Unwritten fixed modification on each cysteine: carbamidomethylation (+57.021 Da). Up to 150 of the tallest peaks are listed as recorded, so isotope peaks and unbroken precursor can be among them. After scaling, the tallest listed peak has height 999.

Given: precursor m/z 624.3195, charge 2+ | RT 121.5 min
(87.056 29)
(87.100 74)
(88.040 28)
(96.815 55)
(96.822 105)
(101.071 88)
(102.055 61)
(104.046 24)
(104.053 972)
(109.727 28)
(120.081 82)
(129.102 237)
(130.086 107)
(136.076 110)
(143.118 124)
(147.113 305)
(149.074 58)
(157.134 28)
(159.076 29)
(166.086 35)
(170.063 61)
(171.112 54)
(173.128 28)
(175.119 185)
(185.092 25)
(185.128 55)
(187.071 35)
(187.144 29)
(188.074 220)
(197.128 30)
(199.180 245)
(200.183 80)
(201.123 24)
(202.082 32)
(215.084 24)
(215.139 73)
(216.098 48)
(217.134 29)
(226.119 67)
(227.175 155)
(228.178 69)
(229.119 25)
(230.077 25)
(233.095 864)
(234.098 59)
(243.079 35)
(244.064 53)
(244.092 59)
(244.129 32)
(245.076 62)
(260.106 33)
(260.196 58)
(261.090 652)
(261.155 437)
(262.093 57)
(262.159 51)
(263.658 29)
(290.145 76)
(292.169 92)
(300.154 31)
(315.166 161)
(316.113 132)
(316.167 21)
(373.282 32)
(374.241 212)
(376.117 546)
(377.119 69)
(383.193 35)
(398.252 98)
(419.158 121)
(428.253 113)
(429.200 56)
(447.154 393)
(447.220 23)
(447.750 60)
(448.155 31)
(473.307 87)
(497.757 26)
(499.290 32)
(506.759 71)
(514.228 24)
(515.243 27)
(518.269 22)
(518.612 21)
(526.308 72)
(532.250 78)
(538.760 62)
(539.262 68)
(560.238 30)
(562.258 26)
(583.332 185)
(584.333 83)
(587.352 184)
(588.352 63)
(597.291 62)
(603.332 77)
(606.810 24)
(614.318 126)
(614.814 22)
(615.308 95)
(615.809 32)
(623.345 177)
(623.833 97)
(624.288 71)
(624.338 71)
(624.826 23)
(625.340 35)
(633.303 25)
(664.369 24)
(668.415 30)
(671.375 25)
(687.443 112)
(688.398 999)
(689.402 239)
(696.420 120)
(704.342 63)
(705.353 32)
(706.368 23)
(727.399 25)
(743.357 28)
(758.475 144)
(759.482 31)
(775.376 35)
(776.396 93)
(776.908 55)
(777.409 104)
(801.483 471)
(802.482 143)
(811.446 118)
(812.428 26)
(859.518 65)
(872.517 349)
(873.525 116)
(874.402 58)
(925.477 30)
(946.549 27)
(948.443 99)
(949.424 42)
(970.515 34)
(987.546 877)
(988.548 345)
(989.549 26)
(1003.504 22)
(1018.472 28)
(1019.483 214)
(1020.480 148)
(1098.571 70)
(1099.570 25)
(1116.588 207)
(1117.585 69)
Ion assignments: y6+ (688.398), immonium M (104.053), y9+ (987.546), a2+ (233.095), b2+ (261.090), b3+ (376.117), y7+ (801.483), y2+ (261.155), b4+ (447.154), y8+ (872.517), y9+ isotope (988.548), y1+ (147.113), y6+ isotope (689.402), y1-H2O+ (129.102), y3+ (374.241), y10+ (1116.588), y5+ (587.352), int. TNV (315.166), y7+ isotope (802.482), int. Q[+0.9840]DA (316.113), a4+ (419.158), y8+ isotope (873.525), y8-NH3++ (428.253), y1-NH3+ (130.086), p-H2O++ (615.308), y4+ (473.307), int. IT (215.139), y10-H2O+ (1098.571), y10+ isotope (1117.585), b3+ isotope (377.119), y5+ isotope (588.352), int. Q[+0.9840]D (245.076), a2+ isotope (234.098), b8+ (874.402), b2+ isotope (262.093), int. Q[+0.9840]DAI (429.200), int. AI (185.128), b2-NH3+ (244.064), y2+ isotope (262.159), int. TN (216.098), b2-H2O+ (243.079), int. DA (187.071), y9-NH3+ (970.515), y2-NH3+ (244.129), p-H2O++ isotope (615.809), b4+ isotope (448.155), int. DAI (300.154), int. IT-H2O (197.128), b5+ (560.238), int. DA-CO (159.076), int. IT-CO (187.144), immonium N (87.056), immonium D (88.040), int. AI-CO (157.134), y9+ 2nd isotope (989.549), y6-NH3+ (671.375), y10-H2O+ isotope (1099.570), int. TNV isotope (316.167)
Candidates, best first:
1. MQ[+0.9840]DAITNVINK (prob. 99%)
Molecular formula: C52H90N14O19S | Monoisotopic mass: 1246.6227 Da | Share of listed intensity explained: 64% | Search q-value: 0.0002 | Precursor neutral mass: 1246.624 Da | Stretches of unproven order: none

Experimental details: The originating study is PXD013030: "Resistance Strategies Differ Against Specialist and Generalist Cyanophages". Conditions of this sample: organism: Synechococcus; treatment: uninfected. Digest: trypsin. The mass spectrometer used was Q Exactive, with HCD as the fragmentation method.